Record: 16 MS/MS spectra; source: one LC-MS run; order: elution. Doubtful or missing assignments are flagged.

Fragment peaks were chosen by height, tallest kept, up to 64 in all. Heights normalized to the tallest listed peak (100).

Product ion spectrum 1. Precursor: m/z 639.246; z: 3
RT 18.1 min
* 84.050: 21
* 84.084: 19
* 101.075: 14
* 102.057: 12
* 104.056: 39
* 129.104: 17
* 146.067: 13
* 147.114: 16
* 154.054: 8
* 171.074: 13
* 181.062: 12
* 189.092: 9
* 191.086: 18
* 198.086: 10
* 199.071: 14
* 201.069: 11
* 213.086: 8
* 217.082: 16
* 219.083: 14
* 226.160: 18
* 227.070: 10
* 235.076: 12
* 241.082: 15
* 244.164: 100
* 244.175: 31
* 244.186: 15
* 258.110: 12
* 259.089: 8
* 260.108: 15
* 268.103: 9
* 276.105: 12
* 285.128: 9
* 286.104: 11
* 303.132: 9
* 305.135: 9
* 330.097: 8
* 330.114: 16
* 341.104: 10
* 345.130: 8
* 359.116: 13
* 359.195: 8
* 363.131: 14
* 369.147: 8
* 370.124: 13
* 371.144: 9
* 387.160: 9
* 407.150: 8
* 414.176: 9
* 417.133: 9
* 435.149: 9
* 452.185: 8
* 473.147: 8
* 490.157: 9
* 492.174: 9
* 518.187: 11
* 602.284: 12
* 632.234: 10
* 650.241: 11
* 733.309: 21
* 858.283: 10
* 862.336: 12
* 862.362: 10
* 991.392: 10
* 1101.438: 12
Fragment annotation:
| m/z | ion |
|---|---|
| 147.114 | y1 |
| 244.164 | y2 |
| 359.195 | y3 |
| 602.284 | y5 |
| 733.309 | y6 |
| 862.362 | y7 |
| 991.392 | y8 |
| 219.083 | b2 |
| 435.149 | b4 |
| 650.241 | b6 |
| 1101.438 | y9-H2O |
| 201.069 | b2-H2O |
| 330.114 | b3-H2O |
| 632.234 | b6-H2O |
| 191.086 | a2 |
| 303.132 | int(SQS) |
| 363.131 | int(QSM(+15.99)) |
| 490.157 | int(MQDD) |
| 492.174 | int(SM(+15.99)QE) |
| 518.187 | int(QEEM) |
Leading candidate: MSESQSM(+15.99)QEEMQDDPK
Assignment confidence: 0.99
PTMs: oxidation on M7; Calculated monoisotopic mass: 1914.7281 Da; Bond coverage: 10 of 15; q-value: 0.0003; Residues whose order the peaks leave open: M1-S2, E3-S4, Q5-S6, M7-Q8, Q12-D13

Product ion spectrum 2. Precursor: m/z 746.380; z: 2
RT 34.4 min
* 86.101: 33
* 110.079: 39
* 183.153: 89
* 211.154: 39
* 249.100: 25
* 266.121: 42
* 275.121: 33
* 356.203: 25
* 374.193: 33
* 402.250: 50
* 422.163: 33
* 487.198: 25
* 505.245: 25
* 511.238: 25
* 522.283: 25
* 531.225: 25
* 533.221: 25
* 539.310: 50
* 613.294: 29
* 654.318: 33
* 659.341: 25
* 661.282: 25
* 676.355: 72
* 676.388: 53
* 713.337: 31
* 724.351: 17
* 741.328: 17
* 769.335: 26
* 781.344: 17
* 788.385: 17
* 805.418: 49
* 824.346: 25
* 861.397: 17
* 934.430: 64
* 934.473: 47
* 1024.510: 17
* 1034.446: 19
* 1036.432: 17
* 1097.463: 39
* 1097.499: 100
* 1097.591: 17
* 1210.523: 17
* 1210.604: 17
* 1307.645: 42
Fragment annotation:
| m/z | ion |
|---|---|
| 402.250 | y3 |
| 539.310 | y4 |
| 676.355 | y5 |
| 805.418 | y6 |
| 934.473 | y7 |
| 1097.499 | y8 |
| 1210.604 | y9 |
| 1307.645 | y10 |
| 654.318 | y10^2 |
| 659.341 | b11^2 |
| 522.283 | y4-NH3 |
| 788.385 | y6-NH3 |
Leading candidate: IAPLYEEHHQVR
Assignment confidence: 0.50
Runners-up: IAPIYEEHHQVR 0.50

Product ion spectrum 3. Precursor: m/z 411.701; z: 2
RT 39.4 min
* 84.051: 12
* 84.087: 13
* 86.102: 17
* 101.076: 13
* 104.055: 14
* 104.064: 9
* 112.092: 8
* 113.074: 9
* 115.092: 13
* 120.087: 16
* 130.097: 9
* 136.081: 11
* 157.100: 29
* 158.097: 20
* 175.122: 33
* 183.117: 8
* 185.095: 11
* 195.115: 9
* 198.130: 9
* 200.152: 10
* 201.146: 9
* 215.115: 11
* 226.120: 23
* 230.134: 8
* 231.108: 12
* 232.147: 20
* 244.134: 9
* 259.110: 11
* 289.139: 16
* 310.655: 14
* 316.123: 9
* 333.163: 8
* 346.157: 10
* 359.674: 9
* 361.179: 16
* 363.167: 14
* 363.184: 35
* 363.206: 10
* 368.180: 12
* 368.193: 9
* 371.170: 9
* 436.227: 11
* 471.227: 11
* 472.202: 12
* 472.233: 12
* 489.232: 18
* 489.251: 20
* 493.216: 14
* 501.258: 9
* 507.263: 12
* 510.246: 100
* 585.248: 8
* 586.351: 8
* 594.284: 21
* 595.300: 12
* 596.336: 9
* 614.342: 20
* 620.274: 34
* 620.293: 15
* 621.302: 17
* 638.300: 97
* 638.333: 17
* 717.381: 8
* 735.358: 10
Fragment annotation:
| m/z | ion |
|---|---|
| 175.122 | y1 |
| 363.184 | y3 |
| 510.246 | y4 |
| 638.300 | y5 |
| 735.358 | y6 |
| 368.180 | y6^2 |
| 185.095 | b2 |
| 346.157 | y3-NH3 |
| 493.216 | y4-NH3 |
| 359.674 | y6-NH3^2 |
| 104.055 | imm M |
Leading candidate: SPQFGMR
Assignment confidence: 0.98
PTMs: none; Calculated monoisotopic mass: 821.3854 Da; Bond coverage: 5 of 6; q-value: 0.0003; Residues whose order the peaks leave open: G5-M6

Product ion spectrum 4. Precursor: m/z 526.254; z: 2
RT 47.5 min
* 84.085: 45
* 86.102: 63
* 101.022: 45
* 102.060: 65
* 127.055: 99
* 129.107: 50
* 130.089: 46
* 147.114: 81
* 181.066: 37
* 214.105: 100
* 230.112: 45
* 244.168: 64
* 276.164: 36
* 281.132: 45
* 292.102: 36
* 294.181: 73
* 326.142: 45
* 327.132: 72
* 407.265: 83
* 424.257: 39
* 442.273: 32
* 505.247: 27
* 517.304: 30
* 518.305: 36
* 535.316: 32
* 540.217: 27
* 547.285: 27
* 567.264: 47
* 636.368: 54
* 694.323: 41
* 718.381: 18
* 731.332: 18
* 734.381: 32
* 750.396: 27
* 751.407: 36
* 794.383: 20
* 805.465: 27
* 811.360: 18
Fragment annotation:
| m/z | ion |
|---|---|
| 147.114 | y1 |
| 294.181 | y2 |
| 407.265 | y3 |
| 535.316 | y4 |
| 636.368 | y5 |
| 130.089 | y1-NH3 |
| 518.305 | y4-NH3 |
Leading candidate: GDENTQIFK
Assignment confidence: 0.99
PTMs: none; Calculated monoisotopic mass: 1050.4982 Da; Bond coverage: 5 of 8; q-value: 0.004; Residues whose order the peaks leave open: G1-N4

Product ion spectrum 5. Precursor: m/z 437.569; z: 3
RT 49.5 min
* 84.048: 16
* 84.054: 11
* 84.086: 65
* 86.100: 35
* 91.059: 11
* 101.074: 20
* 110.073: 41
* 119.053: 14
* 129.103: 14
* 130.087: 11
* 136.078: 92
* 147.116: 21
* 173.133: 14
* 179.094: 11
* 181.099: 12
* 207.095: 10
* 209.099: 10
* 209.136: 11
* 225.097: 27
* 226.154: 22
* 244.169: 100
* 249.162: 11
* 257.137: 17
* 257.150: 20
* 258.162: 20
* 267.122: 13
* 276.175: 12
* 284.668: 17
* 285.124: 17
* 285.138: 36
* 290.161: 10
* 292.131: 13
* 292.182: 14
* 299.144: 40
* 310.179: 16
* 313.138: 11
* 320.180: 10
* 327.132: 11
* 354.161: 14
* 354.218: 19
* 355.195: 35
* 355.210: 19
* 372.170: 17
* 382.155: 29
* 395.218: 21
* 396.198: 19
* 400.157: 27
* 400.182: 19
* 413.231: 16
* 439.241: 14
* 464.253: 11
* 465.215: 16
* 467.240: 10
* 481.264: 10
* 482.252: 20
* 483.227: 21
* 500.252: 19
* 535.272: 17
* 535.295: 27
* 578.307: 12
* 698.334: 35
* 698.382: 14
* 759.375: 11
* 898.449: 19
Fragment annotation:
| m/z | ion |
|---|---|
| 147.116 | y1 |
| 244.169 | y2 |
| 535.295 | y4 |
| 898.449 | y7 |
| 276.175 | b2 |
| 413.231 | b3 |
| 500.252 | b4 |
| 129.103 | y1-H2O |
| 130.087 | y1-NH3 |
| 354.218 | y3-H2O |
| 355.195 | y3-NH3 |
| 258.162 | b2-H2O |
| 395.218 | b3-H2O |
| 396.198 | b3-NH3 |
| 482.252 | b4-H2O |
| 483.227 | b4-NH3 |
| 759.375 | b6-NH3 |
| 354.161 | int(FHS-H2O) |
| 372.170 | int(FHS) |
| 86.100 | imm L/I |
| 110.073 | imm H |
| 136.078 | imm Y |
Leading candidate: KFHSLYYQPK
Assignment confidence: 0.98
PTMs: none; Calculated monoisotopic mass: 1309.6819 Da; Bond coverage: 6 of 9; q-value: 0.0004; Residues whose order the peaks leave open: K1-F2, L5-Y6, Y7-Q8

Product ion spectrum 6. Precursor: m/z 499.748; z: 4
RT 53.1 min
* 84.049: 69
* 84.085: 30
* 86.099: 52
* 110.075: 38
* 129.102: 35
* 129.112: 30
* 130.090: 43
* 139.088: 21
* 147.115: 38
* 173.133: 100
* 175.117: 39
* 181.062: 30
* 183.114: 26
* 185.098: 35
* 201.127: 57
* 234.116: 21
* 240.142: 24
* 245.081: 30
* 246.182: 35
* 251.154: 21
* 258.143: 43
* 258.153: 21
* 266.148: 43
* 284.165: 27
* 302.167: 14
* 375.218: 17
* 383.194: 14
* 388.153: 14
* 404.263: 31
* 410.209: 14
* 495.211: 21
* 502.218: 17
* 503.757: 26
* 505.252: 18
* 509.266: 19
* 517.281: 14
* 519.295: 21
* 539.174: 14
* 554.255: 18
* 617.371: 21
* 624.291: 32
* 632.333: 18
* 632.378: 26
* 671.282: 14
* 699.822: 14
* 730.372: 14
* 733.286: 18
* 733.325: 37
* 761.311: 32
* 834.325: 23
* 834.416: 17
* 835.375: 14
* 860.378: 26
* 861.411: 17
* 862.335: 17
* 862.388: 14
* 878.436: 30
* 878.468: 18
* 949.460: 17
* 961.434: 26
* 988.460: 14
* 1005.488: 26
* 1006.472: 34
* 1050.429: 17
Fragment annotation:
| m/z | ion |
|---|---|
| 147.115 | y1 |
| 246.182 | y2 |
| 375.218 | y3 |
| 878.436 | y7 |
| 949.460 | y8 |
| 503.757 | y9^2 |
| 201.127 | b2 |
| 302.167 | b3 |
| 129.102 | y1-H2O |
| 730.372 | y6-NH3 |
| 861.411 | y7-NH3 |
| 183.114 | b2-H2O |
| 284.165 | b3-H2O |
| 129.112 | imm R |
Leading candidate: VTTVGSQDTTGAMTRDEVK
Assignment confidence: 0.90
PTMs: none; Calculated monoisotopic mass: 1994.9579 Da; Bond coverage: 8 of 18; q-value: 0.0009; Residues whose order the peaks leave open: V1-T2, V4-T10, M13-D16

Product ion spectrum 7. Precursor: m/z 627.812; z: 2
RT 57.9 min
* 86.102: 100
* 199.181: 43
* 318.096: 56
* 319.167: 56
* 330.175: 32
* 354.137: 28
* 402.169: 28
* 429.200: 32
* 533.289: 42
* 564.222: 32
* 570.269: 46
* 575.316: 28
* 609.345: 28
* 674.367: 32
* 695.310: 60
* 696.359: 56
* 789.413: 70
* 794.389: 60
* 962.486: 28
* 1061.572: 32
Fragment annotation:
| m/z | ion |
|---|---|
| 319.167 | y3 |
| 533.289 | y5 |
| 696.359 | y6 |
Leading candidate: KSDDLYTIGDK
Assignment confidence: 0.90
PTMs: none; Calculated monoisotopic mass: 1253.6139 Da; Bond coverage: 3 of 10; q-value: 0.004; Residues whose order the peaks leave open: K1-L5, T7-I8, G9-K11

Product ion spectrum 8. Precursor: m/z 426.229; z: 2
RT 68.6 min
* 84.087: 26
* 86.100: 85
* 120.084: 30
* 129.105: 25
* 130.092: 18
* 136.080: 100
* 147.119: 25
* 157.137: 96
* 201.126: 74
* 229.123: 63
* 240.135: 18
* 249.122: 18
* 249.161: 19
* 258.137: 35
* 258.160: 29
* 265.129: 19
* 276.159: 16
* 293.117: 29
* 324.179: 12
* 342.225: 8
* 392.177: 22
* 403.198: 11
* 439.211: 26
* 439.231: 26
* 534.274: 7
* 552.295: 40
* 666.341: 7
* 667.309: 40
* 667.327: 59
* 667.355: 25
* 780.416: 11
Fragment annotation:
| m/z | ion |
|---|---|
| 276.159 | y2 |
| 439.211 | y3 |
| 552.295 | y4 |
| 667.327 | y5 |
| 780.416 | y6 |
Leading candidate: ALDLYEK
Assignment confidence: 0.90
PTMs: none; Calculated monoisotopic mass: 850.4436 Da; Bond coverage: 5 of 6; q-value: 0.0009; Residues whose order the peaks leave open: E6-K7

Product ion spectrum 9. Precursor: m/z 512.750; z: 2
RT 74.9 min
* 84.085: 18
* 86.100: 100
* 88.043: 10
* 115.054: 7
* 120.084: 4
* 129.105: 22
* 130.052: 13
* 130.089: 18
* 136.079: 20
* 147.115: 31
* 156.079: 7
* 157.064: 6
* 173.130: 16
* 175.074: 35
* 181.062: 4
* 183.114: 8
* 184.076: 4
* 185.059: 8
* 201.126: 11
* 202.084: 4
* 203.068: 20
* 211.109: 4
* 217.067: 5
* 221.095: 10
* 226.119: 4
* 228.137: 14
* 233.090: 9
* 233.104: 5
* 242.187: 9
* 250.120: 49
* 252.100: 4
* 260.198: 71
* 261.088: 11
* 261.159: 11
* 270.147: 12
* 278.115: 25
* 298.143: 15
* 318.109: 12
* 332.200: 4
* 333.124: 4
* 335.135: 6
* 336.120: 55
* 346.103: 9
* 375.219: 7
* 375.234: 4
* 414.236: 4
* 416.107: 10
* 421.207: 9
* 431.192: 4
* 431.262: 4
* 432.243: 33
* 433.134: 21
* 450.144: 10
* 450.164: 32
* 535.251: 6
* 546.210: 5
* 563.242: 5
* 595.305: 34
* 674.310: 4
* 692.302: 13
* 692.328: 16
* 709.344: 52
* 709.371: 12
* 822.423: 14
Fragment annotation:
| m/z | ion |
|---|---|
| 147.115 | y1 |
| 260.198 | y2 |
| 375.219 | y3 |
| 432.243 | y4 |
| 595.305 | y5 |
| 709.344 | y6 |
| 822.423 | y7 |
| 203.068 | b2 |
| 242.187 | y2-H2O |
| 414.236 | y4-H2O |
| 692.328 | y6-NH3 |
| 185.059 | b2-H2O |
| 298.143 | b3-H2O |
| 175.074 | a2 |
| 335.135 | int(NYG) |
Leading candidate: DSINYGDIK
Assignment confidence: 0.99
PTMs: none; Calculated monoisotopic mass: 1023.4873 Da; Bond coverage: 7 of 8; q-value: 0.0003; Residues whose order the peaks leave open: D1-S2

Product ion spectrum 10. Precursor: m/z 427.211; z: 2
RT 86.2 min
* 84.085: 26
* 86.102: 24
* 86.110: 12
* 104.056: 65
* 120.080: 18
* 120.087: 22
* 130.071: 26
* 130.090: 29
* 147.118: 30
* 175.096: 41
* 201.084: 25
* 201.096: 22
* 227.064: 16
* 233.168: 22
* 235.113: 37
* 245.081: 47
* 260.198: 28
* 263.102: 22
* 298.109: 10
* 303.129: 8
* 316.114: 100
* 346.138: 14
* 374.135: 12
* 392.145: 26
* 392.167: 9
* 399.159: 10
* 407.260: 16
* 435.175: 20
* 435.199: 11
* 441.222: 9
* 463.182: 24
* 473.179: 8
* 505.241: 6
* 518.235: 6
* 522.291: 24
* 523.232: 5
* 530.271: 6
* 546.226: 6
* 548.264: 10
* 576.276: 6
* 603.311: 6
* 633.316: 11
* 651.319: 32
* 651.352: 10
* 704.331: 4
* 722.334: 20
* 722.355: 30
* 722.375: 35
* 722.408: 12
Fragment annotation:
| m/z | ion |
|---|---|
| 260.198 | y2 |
| 407.260 | y3 |
| 522.291 | y4 |
| 722.375 | y6 |
| 633.316 | y5-H2O |
| 120.080 | imm F |
Leading candidate: MAEDFIK
Assignment confidence: 0.90
PTMs: none; Calculated monoisotopic mass: 852.4051 Da; Bond coverage: 4 of 6; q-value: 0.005; Residues whose order the peaks leave open: A2-E3, I6-K7

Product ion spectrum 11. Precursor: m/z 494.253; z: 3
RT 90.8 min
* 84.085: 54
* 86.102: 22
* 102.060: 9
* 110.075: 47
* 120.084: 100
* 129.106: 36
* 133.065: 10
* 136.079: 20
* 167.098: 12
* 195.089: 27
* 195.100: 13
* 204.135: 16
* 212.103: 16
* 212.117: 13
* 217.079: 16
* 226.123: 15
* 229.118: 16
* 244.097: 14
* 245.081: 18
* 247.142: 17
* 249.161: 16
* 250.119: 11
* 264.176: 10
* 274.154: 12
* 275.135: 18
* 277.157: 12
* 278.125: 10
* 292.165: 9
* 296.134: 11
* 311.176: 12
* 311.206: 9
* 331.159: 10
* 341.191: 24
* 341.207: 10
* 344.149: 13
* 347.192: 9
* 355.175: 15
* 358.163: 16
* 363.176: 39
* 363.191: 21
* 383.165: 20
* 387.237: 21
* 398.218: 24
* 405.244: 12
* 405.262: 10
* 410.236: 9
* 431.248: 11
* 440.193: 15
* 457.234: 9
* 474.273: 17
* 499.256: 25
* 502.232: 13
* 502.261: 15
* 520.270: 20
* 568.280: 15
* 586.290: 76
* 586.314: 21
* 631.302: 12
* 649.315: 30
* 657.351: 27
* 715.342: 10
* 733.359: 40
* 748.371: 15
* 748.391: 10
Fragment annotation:
| m/z | ion |
|---|---|
| 204.135 | y2 |
| 341.191 | y3 |
| 398.218 | y4 |
| 499.256 | y5 |
| 586.290 | y6 |
| 733.359 | y7 |
| 292.165 | b2 |
| 405.244 | b3 |
| 520.270 | b4 |
| 649.315 | b5 |
| 748.391 | b6 |
| 568.280 | y6-H2O |
| 715.342 | y7-H2O |
| 274.154 | b2-H2O |
| 275.135 | b2-NH3 |
| 387.237 | b3-H2O |
| 502.261 | b4-H2O |
| 631.302 | b5-H2O |
| 264.176 | a2 |
| 278.125 | int(TGH-H2O) |
| 296.134 | int(TGH) |
| 383.165 | int(STGH) |
| 136.079 | imm Y |
Leading candidate: KYIDEVFSTGHGK
Assignment confidence: 0.95
Runners-up: KYIDEVFTSGHGK 0.05
PTMs: none; Calculated monoisotopic mass: 1479.7358 Da; Bond coverage: 10 of 12; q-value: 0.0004; Residues whose order the peaks leave open: K1-Y2, G12-K13

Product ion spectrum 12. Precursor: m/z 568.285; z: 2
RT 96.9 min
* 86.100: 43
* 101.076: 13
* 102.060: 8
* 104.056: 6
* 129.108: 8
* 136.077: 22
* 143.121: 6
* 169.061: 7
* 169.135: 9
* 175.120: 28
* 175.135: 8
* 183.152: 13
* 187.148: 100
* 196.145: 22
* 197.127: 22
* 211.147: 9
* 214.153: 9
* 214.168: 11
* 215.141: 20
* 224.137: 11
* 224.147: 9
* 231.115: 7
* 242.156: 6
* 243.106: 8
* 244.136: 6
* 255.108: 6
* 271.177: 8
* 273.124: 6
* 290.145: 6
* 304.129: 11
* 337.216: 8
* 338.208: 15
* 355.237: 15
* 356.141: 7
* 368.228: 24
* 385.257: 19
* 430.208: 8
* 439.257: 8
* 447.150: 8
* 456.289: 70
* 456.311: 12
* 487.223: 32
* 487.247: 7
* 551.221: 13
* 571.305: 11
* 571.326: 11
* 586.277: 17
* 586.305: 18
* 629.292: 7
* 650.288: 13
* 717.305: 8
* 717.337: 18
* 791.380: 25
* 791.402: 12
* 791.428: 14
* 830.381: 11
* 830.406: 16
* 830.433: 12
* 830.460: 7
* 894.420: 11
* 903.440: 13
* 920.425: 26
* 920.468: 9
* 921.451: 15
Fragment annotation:
| m/z | ion |
|---|---|
| 175.120 | y1 |
| 290.145 | y2 |
| 551.221 | y5 |
| 650.288 | y6 |
| 894.420 | y8 |
| 355.237 | b3 |
| 273.124 | y2-NH3 |
| 430.208 | y4-CH4SO |
| 487.223 | y5-CH4SO |
| 717.337 | y7-CH4SO |
| 224.137 | b2-H2O |
| 338.208 | b3-NH3 |
| 214.153 | a2 |
Leading candidate: QLLMVGGM(+15.99)DR
Assignment confidence: 0.90
PTMs: oxidation on M8; Calculated monoisotopic mass: 1134.5526 Da; Bond coverage: 6 of 9; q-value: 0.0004; Residues whose order the peaks leave open: Q1-L2, G6-M8

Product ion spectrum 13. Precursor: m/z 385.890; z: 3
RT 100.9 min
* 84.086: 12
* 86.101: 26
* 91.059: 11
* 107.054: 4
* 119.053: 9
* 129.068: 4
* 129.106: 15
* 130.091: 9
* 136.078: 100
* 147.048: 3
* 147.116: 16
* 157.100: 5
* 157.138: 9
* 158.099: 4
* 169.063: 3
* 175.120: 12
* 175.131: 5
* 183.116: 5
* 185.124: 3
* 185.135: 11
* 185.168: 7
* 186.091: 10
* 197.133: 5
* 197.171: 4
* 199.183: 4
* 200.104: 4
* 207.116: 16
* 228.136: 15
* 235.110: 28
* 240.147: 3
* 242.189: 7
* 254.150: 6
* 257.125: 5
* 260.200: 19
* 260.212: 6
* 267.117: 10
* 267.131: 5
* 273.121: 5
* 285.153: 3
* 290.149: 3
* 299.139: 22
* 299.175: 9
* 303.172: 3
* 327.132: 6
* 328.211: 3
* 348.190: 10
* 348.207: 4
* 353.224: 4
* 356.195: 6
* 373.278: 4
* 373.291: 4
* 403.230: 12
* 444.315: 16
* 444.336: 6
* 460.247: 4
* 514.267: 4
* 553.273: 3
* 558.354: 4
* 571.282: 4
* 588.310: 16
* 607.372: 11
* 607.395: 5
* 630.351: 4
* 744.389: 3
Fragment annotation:
| m/z | ion |
|---|---|
| 175.120 | y1 |
| 290.149 | y2 |
| 403.230 | y3 |
| 588.310 | y5 |
| 744.389 | y7 |
| 157.100 | b2 |
| 228.136 | b3 |
| 299.175 | b4 |
| 273.121 | y2-NH3 |
| 514.267 | y4-NH3 |
| 571.282 | y5-NH3 |
| 607.372 | b8-H2O |
Leading candidate: VGAAIGVGQLDR
Assignment confidence: 0.90
PTMs: none; Calculated monoisotopic mass: 1154.6408 Da; Bond coverage: 8 of 11; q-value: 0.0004; Residues whose order the peaks leave open: V1-G2, G6-V7, G8-Q9

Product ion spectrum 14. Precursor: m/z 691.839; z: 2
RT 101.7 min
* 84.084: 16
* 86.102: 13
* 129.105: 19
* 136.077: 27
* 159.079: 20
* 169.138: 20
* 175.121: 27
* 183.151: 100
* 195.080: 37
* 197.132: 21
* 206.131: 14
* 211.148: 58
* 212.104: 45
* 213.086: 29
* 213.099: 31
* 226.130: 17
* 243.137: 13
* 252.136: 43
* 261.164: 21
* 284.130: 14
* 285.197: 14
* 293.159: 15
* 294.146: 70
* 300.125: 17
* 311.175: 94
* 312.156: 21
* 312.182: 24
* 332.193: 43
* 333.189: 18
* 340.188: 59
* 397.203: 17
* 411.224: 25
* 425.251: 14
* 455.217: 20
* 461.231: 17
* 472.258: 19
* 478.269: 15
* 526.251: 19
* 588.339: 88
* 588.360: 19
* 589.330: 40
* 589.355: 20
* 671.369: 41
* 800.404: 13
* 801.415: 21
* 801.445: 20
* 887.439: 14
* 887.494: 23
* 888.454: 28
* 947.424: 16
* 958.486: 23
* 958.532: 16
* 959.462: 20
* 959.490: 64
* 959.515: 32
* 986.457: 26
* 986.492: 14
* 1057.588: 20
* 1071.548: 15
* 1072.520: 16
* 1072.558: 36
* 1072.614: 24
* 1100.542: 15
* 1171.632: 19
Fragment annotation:
| m/z | ion |
|---|---|
| 332.193 | y3 |
| 461.231 | y4 |
| 671.369 | y6 |
| 986.492 | y9 |
| 397.203 | b4 |
| 526.251 | b5 |
| 159.079 | a2 |
Leading candidate: DAPLEDAPLEANK
Assignment confidence: 0.90
PTMs: none; Calculated monoisotopic mass: 1381.6725 Da; Bond coverage: 5 of 12; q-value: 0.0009; Residues whose order the peaks leave open: D1-L4, D6-A7, P8-L9, A11-K13

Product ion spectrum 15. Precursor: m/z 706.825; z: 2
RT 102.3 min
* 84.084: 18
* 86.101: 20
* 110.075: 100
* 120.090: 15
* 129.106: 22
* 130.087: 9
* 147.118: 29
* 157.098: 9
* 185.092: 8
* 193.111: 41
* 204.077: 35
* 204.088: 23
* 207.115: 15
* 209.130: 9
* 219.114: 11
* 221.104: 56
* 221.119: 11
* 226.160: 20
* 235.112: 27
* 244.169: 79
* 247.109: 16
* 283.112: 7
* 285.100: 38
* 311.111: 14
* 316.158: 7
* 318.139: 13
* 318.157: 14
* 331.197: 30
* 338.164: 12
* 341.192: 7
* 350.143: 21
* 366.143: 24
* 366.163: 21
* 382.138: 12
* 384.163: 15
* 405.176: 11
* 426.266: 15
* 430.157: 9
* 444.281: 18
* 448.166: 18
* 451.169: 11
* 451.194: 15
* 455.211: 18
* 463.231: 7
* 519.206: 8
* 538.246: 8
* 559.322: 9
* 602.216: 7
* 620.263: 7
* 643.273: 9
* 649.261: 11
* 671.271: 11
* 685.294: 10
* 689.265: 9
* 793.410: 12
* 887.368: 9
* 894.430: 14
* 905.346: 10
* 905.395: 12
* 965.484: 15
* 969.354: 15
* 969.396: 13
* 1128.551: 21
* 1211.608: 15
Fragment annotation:
| m/z | ion |
|---|---|
| 244.169 | y2 |
| 331.197 | y3 |
| 444.281 | y4 |
| 793.410 | y7 |
| 965.484 | y9 |
| 1128.551 | y10 |
| 285.100 | b2 |
| 448.166 | b3 |
| 519.206 | b4 |
| 130.087 | y1-NH3 |
| 426.266 | y4-H2O |
| 221.104 | b2-CH4SO |
| 384.163 | b3-CH4SO |
| 430.157 | b3-H2O |
| 689.265 | b6-H2O |
Leading candidate: HM(+15.99)YATSFDLSPK
Assignment confidence: 0.99
PTMs: oxidation on M2; Calculated monoisotopic mass: 1411.6442 Da; Bond coverage: 7 of 11; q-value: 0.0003; Residues whose order the peaks leave open: H1-M2, S6-D8, P11-K12

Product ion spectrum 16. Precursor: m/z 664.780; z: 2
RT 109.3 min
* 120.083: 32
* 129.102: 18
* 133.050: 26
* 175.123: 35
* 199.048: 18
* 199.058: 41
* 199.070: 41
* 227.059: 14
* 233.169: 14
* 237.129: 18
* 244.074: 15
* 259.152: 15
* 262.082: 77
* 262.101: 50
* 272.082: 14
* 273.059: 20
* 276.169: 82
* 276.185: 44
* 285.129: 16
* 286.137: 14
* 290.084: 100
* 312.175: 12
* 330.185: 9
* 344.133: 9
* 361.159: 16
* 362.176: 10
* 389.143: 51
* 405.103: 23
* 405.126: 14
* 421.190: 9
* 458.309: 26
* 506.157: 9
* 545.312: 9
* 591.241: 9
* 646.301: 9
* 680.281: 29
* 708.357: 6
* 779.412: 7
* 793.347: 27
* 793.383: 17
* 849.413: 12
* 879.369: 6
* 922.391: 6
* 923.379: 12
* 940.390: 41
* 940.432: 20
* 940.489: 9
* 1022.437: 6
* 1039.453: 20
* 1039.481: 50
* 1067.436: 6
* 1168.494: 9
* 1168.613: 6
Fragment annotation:
| m/z | ion |
|---|---|
| 276.169 | y2 |
| 793.347 | y6 |
| 940.432 | y7 |
| 1039.481 | y8 |
| 290.084 | b2 |
| 389.143 | b3 |
| 922.391 | y7-H2O |
| 923.379 | y7-NH3 |
| 262.082 | a2 |
| 361.159 | a3 |
| 421.190 | int(FLC(+57.02)) |
| 506.157 | int(C(+57.02)EDT) |
| 120.083 | imm F |
Leading candidate: C(+57.02)EVFLC(+57.02)EDTR
Assignment confidence: 0.90
PTMs: carbamidomethylation on C1 and carbamidomethylation on C6; Calculated monoisotopic mass: 1327.5537 Da; Bond coverage: 4 of 9; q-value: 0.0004; Residues whose order the peaks leave open: C1-E2, L5-D8, T9-R10

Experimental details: The sample: organism: Helicobacter pylori. Digested with trypsin.